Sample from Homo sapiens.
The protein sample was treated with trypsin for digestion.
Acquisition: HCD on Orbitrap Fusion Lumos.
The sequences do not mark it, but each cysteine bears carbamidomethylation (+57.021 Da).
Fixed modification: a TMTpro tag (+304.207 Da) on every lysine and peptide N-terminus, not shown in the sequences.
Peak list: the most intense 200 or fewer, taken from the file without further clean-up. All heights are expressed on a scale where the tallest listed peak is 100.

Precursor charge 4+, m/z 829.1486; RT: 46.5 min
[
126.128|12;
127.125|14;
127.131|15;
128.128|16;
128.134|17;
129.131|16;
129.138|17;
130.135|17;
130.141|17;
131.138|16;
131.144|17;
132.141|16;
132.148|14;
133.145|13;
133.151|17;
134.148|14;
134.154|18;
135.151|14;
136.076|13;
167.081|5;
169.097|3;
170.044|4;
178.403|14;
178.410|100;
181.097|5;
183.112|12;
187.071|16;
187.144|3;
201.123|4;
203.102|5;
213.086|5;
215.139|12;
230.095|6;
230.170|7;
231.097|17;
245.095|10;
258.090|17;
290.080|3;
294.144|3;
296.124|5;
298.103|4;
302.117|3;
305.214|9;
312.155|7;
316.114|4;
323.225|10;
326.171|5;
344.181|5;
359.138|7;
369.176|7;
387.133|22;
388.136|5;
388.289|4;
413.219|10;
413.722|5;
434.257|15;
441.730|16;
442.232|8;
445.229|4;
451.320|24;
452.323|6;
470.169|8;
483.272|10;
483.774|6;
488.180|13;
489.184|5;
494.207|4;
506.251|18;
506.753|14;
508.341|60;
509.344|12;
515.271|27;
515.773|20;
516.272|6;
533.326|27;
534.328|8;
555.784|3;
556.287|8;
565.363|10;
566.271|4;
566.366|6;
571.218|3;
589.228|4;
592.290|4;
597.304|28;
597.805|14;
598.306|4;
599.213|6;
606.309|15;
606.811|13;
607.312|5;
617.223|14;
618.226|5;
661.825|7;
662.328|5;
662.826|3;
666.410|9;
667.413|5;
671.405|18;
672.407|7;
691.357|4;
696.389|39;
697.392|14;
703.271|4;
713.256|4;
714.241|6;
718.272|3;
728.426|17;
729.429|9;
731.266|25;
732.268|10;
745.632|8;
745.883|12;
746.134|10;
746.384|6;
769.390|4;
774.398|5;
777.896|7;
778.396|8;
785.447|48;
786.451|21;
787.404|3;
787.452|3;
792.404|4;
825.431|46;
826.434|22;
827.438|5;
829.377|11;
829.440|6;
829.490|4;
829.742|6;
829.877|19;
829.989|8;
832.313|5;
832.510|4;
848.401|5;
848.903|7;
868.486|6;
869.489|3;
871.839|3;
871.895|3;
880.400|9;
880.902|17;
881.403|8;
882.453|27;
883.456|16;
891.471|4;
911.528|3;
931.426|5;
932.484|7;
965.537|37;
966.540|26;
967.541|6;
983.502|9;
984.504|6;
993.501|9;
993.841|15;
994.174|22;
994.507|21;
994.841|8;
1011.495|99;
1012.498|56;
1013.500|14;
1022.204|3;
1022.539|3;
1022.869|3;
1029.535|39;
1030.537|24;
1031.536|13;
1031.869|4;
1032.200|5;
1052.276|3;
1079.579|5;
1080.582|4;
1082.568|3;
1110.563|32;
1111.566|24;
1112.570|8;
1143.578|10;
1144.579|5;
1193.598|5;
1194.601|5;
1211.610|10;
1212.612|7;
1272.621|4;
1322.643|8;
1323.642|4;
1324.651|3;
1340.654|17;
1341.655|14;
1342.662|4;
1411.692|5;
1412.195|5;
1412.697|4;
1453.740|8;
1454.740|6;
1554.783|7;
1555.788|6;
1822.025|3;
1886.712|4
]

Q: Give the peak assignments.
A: 451.320 is y1+ +K, 508.341 is y2+ +G, 671.405 is y3+ +Y, 728.426 is y4+ +G, 785.447 is y5+ +G, 932.484 is y6+ +M[+15.9949], 1029.535 is y7+ +P, 515.271 is y7++, 1143.578 is y8+ +N, 1272.621 is y9+ +E, 880.400 is y13++, 434.257 is b1+ +E, 533.326 is b2+ +V, 696.389 is b3+ +Y, 825.431 is b4+ +E, 882.453 is b5+ +G, 1011.495 is b6+ +E, 1110.563 is b7+ +V, 1211.610 is b8+ +T, 1340.654 is b9+ +E, 1453.740 is b10+ +L, 1554.783 is b11+ +T, 868.486 is y6-CH4SO+, 965.537 is y7-CH4SO+, 483.272 is y7-CH4SO++, 1079.579 is y8-CH4SO+, 848.401 is y13-CH4SO++, 871.895 is y13-NH3++, 1193.598 is b8-H2O+, 1322.643 is b9-H2O+, 983.502 is a6+, 1082.568 is a7+, 183.112 is int(VT-H2O), 187.071 is int(EG), 187.144 is int(LT-CO), 201.123 is int(VT), 203.102 is int(TE-CO), 213.086 is int(TE-H2O), 215.139 is int(LT), 230.095 is int(PC-CO), 231.097 is int(TE), 245.095 is int(PM[+15.9949]), 258.090 is int(PC), 290.080 is int(CE), 298.103 is int(EGE-H2O), 302.117 is int(PM[+15.9949]G), 316.114 is int(EGE), 326.171 is int(TEL-H2O), 344.181 is int(TEL), 359.138 is int(TPC), 387.133 is int(PCE), 445.229 is int(TELT), 488.180 is int(TPCE), 617.223 is int(PCETE), 731.266 is int(PCETEN), 136.076 is immonium Y, 305.214 is cleaved tag, 126.128 is reporter, 127.125 is reporter, 127.131 is reporter, 128.128 is reporter, 128.134 is reporter, 129.131 is reporter, 129.138 is reporter, 130.135 is reporter, 130.141 is reporter, 131.138 is reporter, 131.144 is reporter, 132.141 is reporter, 132.148 is reporter, 133.145 is reporter, 133.151 is reporter, 134.148 is reporter, 134.154 is reporter, 135.151 is reporter, 388.136 is int(PCE) isotope, 452.323 is y1+ isotope, 483.774 is y7-CH4SO++ isotope, 489.184 is int(TPCE) isotope, 509.344 is y2+ isotope, 515.773 is y7++ isotope, 516.272 is y7++ 2nd isotope, 534.328 is b2+ isotope, 618.226 is int(PCETE) isotope, 672.407 is y3+ isotope, 697.392 is b3+ isotope, 729.429 is y4+ isotope, 732.268 is int(PCETEN) isotope, 786.451 is y5+ isotope, 787.452 is y5+ 2nd isotope, 826.434 is b4+ isotope, 827.438 is b4+ 2nd isotope, 848.903 is y13-CH4SO++ isotope, 869.489 is y6-CH4SO+ isotope, 880.902 is y13++ isotope, 881.403 is y13++ 2nd isotope, 883.456 is b5+ isotope, 966.540 is y7-CH4SO+ isotope, 967.541 is y7-CH4SO+ 2nd isotope, 984.504 is a6+ isotope, 1012.498 is b6+ isotope, 1013.500 is b6+ 2nd isotope, 1030.537 is y7+ isotope, 1031.536 is y7+ 2nd isotope, 1080.582 is y8-CH4SO+ isotope, 1111.566 is b7+ isotope, 1112.570 is b7+ 2nd isotope, 1144.579 is y8+ isotope, 1194.601 is b8-H2O+ isotope, 1212.612 is b8+ isotope, 1323.642 is b9-H2O+ isotope, 1324.651 is b9-H2O+ 2nd isotope, 1341.655 is b9+ isotope, 1342.662 is b9+ 2nd isotope, 1454.740 is b10+ isotope, 1555.788 is b11+ isotope

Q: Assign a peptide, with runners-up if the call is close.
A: EVYEGEVTELTPCETENPM[+15.9949]GGYGK
Confidence: secure, 99%

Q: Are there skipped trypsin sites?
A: Zero.